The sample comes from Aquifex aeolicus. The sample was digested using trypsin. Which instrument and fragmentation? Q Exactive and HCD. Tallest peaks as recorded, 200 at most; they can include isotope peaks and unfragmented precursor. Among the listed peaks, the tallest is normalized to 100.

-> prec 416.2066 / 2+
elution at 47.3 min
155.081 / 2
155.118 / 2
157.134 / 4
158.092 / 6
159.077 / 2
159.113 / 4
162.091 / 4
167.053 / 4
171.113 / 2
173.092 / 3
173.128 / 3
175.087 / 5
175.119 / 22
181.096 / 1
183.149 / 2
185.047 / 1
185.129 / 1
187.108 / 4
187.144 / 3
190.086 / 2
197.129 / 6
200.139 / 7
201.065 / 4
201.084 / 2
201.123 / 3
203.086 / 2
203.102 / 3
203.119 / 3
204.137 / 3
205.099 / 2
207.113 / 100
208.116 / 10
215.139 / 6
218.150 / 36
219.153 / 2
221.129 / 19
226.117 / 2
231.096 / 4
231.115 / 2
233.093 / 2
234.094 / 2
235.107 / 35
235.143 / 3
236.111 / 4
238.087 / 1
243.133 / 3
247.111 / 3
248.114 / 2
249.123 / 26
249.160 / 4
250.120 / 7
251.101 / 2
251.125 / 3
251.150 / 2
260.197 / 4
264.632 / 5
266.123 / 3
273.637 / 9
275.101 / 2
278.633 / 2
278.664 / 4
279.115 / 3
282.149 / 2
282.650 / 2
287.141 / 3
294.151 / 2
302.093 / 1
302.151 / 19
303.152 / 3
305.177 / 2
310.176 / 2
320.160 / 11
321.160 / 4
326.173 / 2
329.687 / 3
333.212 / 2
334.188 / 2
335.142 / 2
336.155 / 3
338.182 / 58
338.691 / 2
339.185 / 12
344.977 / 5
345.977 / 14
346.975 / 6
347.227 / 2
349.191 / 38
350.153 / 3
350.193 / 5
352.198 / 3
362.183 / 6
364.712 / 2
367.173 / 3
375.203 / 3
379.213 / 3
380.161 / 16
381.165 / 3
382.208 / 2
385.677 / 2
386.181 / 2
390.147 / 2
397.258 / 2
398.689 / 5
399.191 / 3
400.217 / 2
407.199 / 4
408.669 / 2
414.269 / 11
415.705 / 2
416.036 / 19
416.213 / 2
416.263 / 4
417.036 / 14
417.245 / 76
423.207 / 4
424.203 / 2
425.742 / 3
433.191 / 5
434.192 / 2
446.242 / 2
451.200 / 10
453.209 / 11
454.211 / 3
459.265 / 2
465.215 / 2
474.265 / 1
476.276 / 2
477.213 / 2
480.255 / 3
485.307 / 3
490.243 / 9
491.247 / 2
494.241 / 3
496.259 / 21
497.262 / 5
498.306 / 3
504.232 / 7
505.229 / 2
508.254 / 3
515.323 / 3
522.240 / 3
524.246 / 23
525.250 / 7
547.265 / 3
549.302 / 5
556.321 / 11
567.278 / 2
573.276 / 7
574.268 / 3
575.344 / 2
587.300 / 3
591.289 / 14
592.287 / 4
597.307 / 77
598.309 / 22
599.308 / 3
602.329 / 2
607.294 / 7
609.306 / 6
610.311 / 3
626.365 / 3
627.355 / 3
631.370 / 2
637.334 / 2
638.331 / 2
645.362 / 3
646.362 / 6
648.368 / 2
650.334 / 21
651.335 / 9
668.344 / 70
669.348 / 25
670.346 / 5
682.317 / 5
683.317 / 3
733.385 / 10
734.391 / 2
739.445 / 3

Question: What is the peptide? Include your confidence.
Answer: YATFMAK
P(correct): 99%

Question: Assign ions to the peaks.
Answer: AT-18 internal at 155.081, AT internal at 173.092, y2-18 at 200.139, y2-17 at 201.123, MA internal at 203.086, a2 at 207.113, a2 isotope at 208.116, y2 at 218.150, y2 isotope at 219.153, TF-28 internal at 221.129, TF-18 internal at 231.115, b2 at 235.107, b2 isotope at 236.111, TF internal at 249.123, FM internal at 279.115, ATF-18 internal at 302.151, ATF-18 internal isotope at 303.152, ATF internal at 320.160, ATF internal isotope at 321.160, b3 at 336.155, y3 at 349.191, FMA internal at 350.153, y3 isotope at 350.193, prec-18(2+) at 407.199, ATFM internal at 451.200, b4-18 at 465.215, y4 at 496.259, y4 isotope at 497.262, y5 at 597.307, y5 isotope at 598.309, y5 2nd isotope at 599.308, y6-18 at 650.334, y6-18 isotope at 651.335, y6 at 668.344, y6 isotope at 669.348, y6 2nd isotope at 670.346
Likely also present: NYTEIQTHIK, charge 3, m/z 416.22; its peaks: y2 at 260.197, y3 at 397.258, y4 at 498.306, y5 at 626.365, y6 at 739.445